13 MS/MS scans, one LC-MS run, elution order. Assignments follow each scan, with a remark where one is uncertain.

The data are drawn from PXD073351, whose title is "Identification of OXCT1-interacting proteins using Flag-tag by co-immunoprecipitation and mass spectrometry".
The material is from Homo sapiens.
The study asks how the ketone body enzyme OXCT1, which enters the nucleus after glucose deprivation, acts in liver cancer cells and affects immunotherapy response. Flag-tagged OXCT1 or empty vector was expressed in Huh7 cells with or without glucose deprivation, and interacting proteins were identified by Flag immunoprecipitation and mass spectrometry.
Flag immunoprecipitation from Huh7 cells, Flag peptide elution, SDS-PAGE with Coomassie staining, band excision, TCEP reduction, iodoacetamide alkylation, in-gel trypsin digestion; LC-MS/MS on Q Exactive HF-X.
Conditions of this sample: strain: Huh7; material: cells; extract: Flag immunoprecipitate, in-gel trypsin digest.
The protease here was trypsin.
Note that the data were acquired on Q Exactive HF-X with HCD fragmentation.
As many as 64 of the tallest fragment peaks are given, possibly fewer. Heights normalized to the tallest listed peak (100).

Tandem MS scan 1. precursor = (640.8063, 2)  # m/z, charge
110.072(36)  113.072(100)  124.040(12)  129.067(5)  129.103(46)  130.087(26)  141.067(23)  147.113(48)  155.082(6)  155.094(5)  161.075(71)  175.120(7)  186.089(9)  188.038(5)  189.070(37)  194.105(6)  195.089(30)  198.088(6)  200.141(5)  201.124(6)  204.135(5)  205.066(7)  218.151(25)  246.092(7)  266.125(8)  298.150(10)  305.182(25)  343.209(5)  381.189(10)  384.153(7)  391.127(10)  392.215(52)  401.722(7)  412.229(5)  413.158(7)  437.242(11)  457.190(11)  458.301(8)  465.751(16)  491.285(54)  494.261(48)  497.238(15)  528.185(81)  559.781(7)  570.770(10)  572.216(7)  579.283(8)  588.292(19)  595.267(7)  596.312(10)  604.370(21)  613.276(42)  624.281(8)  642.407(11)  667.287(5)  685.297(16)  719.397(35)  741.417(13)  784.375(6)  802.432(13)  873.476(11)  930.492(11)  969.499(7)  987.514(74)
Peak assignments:
y_1	147.11
y_2	218.15
y_3	305.18
y_4	392.22
y_5	491.29
y_6	604.37
y_7	719.40
b_2	189.07
b_3	246.09
y_1-H2O	129.10
y_1-NH3	130.09
y_2-H2O	200.14
y_2-NH3	201.12
a_2	161.08
int. GGA	186.09
Candidates, best first:
#1 GMGGAM[+57.0215]DLVSSAK (prob. 50%)
#2 [+57.0215]-GMGGAMDLVSSAK (prob. 5%)
#3 another sequence or form (prob. 45%)

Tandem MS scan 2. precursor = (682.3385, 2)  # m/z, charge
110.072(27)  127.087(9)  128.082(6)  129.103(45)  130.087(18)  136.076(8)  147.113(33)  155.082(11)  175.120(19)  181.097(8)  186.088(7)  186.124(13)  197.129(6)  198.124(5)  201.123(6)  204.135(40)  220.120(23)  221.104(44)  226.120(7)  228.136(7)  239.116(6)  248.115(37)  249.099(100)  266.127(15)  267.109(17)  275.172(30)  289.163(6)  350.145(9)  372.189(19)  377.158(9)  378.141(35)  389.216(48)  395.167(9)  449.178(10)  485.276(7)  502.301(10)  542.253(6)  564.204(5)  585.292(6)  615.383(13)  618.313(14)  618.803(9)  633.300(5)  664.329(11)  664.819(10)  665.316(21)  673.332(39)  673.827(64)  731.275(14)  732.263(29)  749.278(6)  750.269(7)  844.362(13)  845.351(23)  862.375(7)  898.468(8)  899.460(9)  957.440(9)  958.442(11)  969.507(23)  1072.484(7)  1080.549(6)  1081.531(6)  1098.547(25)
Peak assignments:
y_1	147.11
y_2	204.14
y_3	275.17
y_4	389.22
y_5	502.30
y_6	615.38
y_9	898.47
y_10	969.51
y_11	1098.55
y_12 2+	618.31
b_2	266.13
b_3	395.17
b_8	862.38
y_1-H2O	129.10
y_1-NH3	130.09
y_2-H2O	186.12
y_4-NH3	372.19
y_5-NH3	485.28
y_11-NH3	1081.53
b_2-H2O	248.12
b_2-NH3	249.10
b_3-H2O	377.16
b_3-NH3	378.14
b_4-NH3	449.18
b_5-NH3	564.20
b_7-H2O	731.28
b_7-NH3	732.26
b_8-H2O	844.36
b_8-NH3	845.35
b_9-H2O	957.44
b_10-NH3	1072.48
p-H2O 2+	673.33
p-NH3 2+	673.83
int. NA	186.09
int. IN	228.14
int. HE-CO	239.12
int. HE	267.11
imm H	110.07
b_9-H2O isotope	958.44
Candidates, best first:
#1 QHEADAD[-18.0106]LINAGK (prob. 70%)
#2 QHEAD[-18.0106]ADLINAGK (prob. 20%)

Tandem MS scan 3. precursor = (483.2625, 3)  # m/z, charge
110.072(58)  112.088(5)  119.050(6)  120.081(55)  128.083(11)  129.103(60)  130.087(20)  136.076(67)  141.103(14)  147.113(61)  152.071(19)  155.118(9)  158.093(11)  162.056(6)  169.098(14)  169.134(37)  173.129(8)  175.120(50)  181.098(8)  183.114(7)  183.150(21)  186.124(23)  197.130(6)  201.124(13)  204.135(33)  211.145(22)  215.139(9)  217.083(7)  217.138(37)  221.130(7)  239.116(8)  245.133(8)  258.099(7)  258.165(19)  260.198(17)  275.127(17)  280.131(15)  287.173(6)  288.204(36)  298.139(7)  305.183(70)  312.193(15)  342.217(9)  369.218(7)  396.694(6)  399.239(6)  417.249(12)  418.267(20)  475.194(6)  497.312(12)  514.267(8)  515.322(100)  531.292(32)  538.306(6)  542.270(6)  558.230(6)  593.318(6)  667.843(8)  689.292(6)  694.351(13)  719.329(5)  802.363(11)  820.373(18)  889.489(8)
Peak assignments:
y_1	147.11
y_2	204.14
y_3	305.18
y_4	418.27
y_5	515.32
y_5 2+	258.17
y_8	889.49
y_11 2+	667.84
b_2	245.13
b_5	719.33
b_6	820.37
y_1-H2O	129.10
y_1-NH3	130.09
y_2-H2O	186.12
y_3-H2O	287.17
y_4-NH3 2+	201.12
y_5-H2O	497.31
y_10-H2O 2+	593.32
b_4-NH3	542.27
b_6-H2O	802.36
a_2	217.14
int. TLP	312.19
int. PLTG	369.22
Candidates, best first:
#1 IMEK[+57.0215]C[+57.0215]TLPLTGK (prob. 55%)
#2 IME[+57.0215]KC[+57.0215]TLPLTGK (prob. 15%)
#3 another sequence or form (prob. 30%)

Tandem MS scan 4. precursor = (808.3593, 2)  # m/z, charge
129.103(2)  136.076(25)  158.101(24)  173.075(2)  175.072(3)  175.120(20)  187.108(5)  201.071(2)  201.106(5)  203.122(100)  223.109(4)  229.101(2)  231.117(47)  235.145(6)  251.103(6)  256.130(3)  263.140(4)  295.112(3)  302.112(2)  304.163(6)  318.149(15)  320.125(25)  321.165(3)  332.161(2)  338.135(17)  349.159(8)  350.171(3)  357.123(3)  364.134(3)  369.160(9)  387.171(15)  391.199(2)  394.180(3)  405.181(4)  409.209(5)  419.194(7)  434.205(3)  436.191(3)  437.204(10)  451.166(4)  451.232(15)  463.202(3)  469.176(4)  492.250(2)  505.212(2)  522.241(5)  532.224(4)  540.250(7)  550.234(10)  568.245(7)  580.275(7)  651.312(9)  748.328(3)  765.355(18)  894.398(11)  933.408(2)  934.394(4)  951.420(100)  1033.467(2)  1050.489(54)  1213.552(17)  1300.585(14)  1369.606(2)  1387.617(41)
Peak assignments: none
Candidates, best first: no peptide assigned

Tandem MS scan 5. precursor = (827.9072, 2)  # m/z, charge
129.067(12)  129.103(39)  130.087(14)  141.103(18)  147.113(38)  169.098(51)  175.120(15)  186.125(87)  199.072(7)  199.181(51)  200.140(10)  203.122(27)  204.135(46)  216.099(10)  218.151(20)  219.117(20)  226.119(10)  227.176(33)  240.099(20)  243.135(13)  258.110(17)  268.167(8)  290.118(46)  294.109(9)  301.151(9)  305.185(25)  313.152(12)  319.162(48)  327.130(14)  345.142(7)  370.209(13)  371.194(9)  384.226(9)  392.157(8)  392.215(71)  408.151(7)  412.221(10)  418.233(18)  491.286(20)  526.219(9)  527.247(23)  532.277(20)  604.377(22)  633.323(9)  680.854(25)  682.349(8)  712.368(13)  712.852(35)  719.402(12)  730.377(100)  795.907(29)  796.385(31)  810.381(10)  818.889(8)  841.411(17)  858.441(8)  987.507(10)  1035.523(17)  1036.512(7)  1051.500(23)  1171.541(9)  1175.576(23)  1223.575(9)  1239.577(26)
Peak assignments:
y_1	147.11
y_2	218.15
y_3	305.19
y_4	392.22
y_5	491.29
y_6	604.38
y_7	719.40
y_11	1035.52
y_13	1239.58
y_14 2+	712.85
b_10 2+	526.22
y_1-H2O	129.10
y_1-NH3	130.09
y_2-H2O	200.14
y_13-CH4SO	1175.58
y_14-CH4SO 2+	680.85
a_2	203.12
p-CH4SO 2+	795.91
Candidates, best first:
#1 MVK[+57.0215]GM[+15.9949]GGAMDLVSSAK (prob. 65%)
#2 MVK[+57.0215]GMGGAM[+15.9949]DLVSSAK (prob. 5%)
#3 another sequence or form (prob. 30%)

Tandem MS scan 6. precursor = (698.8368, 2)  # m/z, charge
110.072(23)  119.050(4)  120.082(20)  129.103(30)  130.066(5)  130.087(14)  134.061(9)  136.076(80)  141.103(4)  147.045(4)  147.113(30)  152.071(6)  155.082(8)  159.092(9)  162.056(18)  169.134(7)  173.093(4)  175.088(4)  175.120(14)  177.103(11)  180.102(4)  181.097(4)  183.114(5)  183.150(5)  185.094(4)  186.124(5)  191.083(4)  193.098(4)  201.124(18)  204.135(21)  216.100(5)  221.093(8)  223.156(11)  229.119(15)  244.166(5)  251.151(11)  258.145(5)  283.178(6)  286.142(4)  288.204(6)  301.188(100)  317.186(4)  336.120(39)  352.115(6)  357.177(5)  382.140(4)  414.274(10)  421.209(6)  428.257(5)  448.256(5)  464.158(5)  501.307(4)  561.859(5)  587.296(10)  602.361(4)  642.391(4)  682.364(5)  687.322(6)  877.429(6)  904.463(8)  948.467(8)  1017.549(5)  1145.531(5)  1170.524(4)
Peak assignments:
y_1	147.11
y_2	204.14
y_3	301.19
y_4	414.27
y_7	877.43
y_8	948.47
b_2	221.09
b_3	336.12
y_1-H2O	129.10
y_1-NH3	130.09
y_2-H2O	186.12
y_3-H2O	283.18
a_2	193.10
int. PG	155.08
int. DL-CO	201.12
int. DL	229.12
int. GDL	286.14
int. GDLA	357.18
imm Y	136.08
imm W	159.09
Candidates, best first:
#1 YGDLANW[+15.9949]M[+15.9949]IPGK (prob. 75%)
#2 another sequence or form (prob. 25%)

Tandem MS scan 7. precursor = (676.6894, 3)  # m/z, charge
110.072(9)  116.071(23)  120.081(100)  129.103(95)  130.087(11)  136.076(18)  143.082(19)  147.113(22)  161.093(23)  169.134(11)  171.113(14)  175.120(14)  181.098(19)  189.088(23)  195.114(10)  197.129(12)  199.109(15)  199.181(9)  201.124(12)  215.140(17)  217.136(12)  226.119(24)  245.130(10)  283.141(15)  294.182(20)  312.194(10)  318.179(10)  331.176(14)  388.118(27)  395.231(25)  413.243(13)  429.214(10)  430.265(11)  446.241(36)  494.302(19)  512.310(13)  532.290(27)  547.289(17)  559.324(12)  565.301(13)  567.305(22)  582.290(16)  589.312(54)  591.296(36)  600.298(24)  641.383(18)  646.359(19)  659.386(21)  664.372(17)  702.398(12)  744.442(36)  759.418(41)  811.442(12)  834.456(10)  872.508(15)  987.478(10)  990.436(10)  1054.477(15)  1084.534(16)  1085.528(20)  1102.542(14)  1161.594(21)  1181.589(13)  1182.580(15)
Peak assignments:
y_1	147.11
y_3	318.18
y_4	446.24
y_5	559.32
y_10	1102.54
y_11 2+	600.30
b_2	189.09
y_1-H2O	129.10
y_1-NH3	130.09
y_4-NH3	429.21
y_9-H2O	987.48
y_10-H2O	1084.53
y_10-NH3	1085.53
y_11-H2O	1181.59
y_11-NH3	1182.58
y_11-H2O 2+	591.30
b_6-H2O	565.30
b_7-H2O	664.37
b_8-H2O	811.44
a_2	161.09
int. PT[-18.0106]L	294.18
int. TPT[-18.0106]L	395.23
int. PT[-18.0106]LTV	494.30
imm F	120.08
Candidates, best first:
#1 STPT[-18.0106]LTVFPPSTEELQGNK (prob. 15%)
#2 STPTLT[-18.0106]VFPPSTEELQGNK (prob. 15%)
#3 another sequence or form (prob. 70%)

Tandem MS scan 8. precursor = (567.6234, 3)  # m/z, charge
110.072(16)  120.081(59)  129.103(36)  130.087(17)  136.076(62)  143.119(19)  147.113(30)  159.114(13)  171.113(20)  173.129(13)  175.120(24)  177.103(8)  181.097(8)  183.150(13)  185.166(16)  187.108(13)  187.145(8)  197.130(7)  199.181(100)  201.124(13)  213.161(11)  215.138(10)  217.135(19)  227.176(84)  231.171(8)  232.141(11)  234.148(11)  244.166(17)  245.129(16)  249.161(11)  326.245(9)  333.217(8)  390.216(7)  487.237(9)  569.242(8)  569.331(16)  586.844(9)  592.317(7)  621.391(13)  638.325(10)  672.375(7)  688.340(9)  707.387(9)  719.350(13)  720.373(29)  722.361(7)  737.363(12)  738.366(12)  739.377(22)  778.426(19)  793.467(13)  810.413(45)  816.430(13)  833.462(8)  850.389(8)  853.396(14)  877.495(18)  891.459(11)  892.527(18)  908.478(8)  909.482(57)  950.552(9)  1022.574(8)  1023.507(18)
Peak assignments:
y_1	147.11
y_2	234.15
y_3	333.22
y_5	592.32
y_7	720.37
y_8	833.46
b_7	737.36
y_1-H2O	129.10
y_1-NH3	130.09
y_8-NH3	816.43
y_12-H2O 2+	638.33
b_7-H2O	719.35
b_8-H2O	850.39
imm H	110.07
Candidates, best first:
#1 [+57.0215]-GGHVDLTMLGAMQVSK (prob. 20%)
#2 GGH[+57.0215]VDLTMLGAMQVSK (prob. 15%)
#3 another sequence or form (prob. 65%)

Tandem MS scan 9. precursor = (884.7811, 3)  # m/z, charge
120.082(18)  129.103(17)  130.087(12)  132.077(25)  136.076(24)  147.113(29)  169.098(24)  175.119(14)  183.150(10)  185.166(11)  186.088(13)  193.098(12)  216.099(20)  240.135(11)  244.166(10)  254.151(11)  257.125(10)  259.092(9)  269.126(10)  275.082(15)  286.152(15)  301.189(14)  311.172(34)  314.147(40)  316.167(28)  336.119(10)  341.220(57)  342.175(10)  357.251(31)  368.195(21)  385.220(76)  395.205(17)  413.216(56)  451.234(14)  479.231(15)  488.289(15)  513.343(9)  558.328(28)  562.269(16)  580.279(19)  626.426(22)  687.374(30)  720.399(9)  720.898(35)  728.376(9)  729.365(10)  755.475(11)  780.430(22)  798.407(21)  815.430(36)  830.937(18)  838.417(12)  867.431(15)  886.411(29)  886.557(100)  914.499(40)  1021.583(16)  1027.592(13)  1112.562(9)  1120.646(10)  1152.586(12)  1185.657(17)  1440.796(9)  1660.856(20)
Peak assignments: none
Candidates, best first: not identified

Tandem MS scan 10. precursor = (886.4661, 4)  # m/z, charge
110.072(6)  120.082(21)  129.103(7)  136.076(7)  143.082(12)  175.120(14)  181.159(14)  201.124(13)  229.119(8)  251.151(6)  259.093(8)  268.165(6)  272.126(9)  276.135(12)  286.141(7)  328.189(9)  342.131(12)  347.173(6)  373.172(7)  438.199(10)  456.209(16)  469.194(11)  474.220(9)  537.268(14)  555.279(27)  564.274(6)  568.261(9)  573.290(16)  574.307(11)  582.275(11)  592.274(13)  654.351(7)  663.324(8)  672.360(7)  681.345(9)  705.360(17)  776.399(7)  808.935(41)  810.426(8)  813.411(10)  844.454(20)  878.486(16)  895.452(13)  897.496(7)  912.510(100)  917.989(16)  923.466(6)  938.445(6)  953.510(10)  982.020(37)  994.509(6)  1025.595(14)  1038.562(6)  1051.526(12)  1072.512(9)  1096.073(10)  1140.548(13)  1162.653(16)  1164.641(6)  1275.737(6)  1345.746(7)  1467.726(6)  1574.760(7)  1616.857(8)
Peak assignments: none
Candidates, best first: unidentified

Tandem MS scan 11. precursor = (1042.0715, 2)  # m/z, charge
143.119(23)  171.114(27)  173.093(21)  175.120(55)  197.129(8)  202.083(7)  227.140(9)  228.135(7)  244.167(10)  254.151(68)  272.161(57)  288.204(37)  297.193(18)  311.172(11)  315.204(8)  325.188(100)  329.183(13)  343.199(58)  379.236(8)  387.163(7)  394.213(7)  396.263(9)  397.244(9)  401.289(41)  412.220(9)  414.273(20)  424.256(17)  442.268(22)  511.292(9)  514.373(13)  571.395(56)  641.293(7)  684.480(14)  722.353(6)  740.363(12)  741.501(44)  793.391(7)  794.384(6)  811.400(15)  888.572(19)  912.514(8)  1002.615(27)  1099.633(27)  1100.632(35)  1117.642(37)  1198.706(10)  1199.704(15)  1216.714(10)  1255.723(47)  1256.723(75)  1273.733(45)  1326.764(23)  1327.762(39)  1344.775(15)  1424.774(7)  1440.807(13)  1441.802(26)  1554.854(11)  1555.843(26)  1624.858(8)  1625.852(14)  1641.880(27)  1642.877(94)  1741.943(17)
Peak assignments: none
Candidates, best first: none found

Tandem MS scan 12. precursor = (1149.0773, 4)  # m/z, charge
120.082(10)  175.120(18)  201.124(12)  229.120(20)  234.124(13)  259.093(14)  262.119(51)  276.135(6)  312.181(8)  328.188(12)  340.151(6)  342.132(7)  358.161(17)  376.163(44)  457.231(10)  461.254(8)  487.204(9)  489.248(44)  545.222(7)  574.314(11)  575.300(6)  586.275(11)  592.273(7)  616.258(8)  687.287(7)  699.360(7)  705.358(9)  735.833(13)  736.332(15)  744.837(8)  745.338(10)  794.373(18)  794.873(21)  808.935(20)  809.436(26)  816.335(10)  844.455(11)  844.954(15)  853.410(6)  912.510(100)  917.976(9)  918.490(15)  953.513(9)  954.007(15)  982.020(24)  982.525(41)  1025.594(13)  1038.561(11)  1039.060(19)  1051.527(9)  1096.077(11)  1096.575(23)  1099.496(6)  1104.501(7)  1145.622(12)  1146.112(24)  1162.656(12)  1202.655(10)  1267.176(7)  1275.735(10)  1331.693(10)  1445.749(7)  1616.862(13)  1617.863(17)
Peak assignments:
y_1	175.12
y_2	312.18
y_4	574.31
y_7	912.51
y_8	1025.59
y_9	1162.66
y_10	1275.74
y_13	1616.86
y_13 2+	808.94
y_14 2+	844.46
y_16 2+	953.51
y_17 2+	982.02
y_18 2+	1038.56
y_19 2+	1096.08
y_20 2+	1145.62
b_2	262.12
b_3	376.16
b_4	489.25
b_9	1104.50
b_13-H2O 2+	744.84
b_13-NH3 2+	745.34
b_14-H2O 2+	794.37
b_14-NH3 2+	794.87
a_2	234.12
a_4	461.25
int. TV	201.12
int. VE	229.12
int. EE	259.09
int. GAF	276.14
int. VVE	328.19
int. EVE-H2O	340.15
int. PED	342.13
int. EVE	358.16
int. VEVE	457.23
int. EVEE	487.20
int. PMC[+57.0215]K[+27.9949]	545.22
int. PEDIH	592.27
int. PMC[+57.0215]K[+27.9949]A	616.26
int. PEDIHI	705.36
imm F	120.08
y_13 2+ isotope	809.44
y_14 2+ isotope	844.95
y_16 2+ isotope	954.01
y_17 2+ isotope	982.53
y_18 2+ isotope	1039.06
y_19 2+ isotope	1096.58
y_13 isotope	1617.86
Candidates, best first:
#1 NFNLPMC[+57.0215]K[+27.9949]AAETTVVEVEEIVDIGAFAPEDIHIPQIYVHR (prob. 30%)
#2 another sequence or form (prob. 70%)

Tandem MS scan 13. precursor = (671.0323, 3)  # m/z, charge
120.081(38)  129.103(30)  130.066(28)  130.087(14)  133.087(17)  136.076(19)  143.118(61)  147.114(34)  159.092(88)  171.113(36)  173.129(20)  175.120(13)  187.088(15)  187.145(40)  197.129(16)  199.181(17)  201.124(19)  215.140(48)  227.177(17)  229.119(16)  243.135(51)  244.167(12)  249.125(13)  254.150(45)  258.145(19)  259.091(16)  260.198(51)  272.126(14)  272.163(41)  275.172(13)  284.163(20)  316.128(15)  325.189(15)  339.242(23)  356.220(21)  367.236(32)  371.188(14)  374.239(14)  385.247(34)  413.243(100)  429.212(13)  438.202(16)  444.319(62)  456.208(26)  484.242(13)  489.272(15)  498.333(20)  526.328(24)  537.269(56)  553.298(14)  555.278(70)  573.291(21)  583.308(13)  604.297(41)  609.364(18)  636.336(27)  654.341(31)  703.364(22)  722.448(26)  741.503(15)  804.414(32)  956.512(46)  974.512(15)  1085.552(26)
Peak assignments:
y_1	147.11
y_2	275.17
y_3	374.24
y_4	489.27
y_5	604.30
y_6	703.36
y_7	804.41
y_9	974.51
b_2	171.11
b_3	272.16
b_4	385.25
b_5	498.33
b_6	609.36
b_7	722.45
y_1-H2O	129.10
y_1-NH3	130.09
y_2-NH3	258.15
y_9-H2O	956.51
y_10-H2O	1085.55
b_3-H2O	254.15
b_4-H2O	367.24
a_2	143.12
a_3	244.17
int. LWE	429.21
imm W	159.09
Candidates, best first:
#1 GLTLIE[-18.0106]LWEGLTVDDVQK (prob. 55%)
#2 GLTLIELWE[-18.0106]GLTVDDVQK (prob. 20%)
#3 GLTLIELWEGLT[-18.0106]VDDVQK (prob. 10%)
#4 another sequence or form (prob. 15%)